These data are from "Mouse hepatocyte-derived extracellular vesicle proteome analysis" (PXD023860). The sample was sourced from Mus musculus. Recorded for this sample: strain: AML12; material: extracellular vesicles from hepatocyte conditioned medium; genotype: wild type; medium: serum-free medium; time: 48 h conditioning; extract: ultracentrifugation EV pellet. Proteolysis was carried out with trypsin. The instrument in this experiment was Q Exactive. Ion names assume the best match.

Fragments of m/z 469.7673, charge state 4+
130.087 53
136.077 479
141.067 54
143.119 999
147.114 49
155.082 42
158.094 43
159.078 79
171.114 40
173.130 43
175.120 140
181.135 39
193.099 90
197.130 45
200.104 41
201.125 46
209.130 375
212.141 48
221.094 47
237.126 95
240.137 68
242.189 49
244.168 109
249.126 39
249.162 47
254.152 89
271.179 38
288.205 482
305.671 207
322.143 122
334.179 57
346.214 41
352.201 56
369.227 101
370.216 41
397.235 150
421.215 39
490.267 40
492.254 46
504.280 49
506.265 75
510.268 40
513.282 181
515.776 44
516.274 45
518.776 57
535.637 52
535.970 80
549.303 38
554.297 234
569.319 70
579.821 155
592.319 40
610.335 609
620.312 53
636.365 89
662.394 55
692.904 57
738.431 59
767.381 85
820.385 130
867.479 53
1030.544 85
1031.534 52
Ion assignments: 175.120 = y1+; 369.227 = y3+; 513.282 = y5+; 610.335 = y6+; 305.671 = y6++; 738.431 = y7+; 867.479 = y8+; 1030.544 = y9+; 515.776 = y9++; 579.821 = y10++; 636.365 = y11++; 692.904 = y12++; 569.319 = y15+++; 171.114 = b1+; 492.254 = b4+; 535.637 = b14+++; 158.094 = y1-NH3+; 352.201 = y3-NH3+; 592.319 = y6-H2O+; 254.152 = b2-H2O+; 143.119 = a1+; 244.168 = a2+; 141.067 = int(TG-H2O); 155.082 = int(PG); 159.078 = int(TG); 193.099 = int(GY-CO); 221.094 = int(GY); 242.189 = int(IK); 322.143 = int(TGY); 334.179 = int(GYI); 421.215 = int(KYE); 549.303 = int(KYEK); 136.077 = Imm-Y; 516.274 = y9++ isotope; 535.970 = b14+++ isotope
Plausible peptides:
1. (+57.02)-ITGYIIKYEKPGSPPR	0.80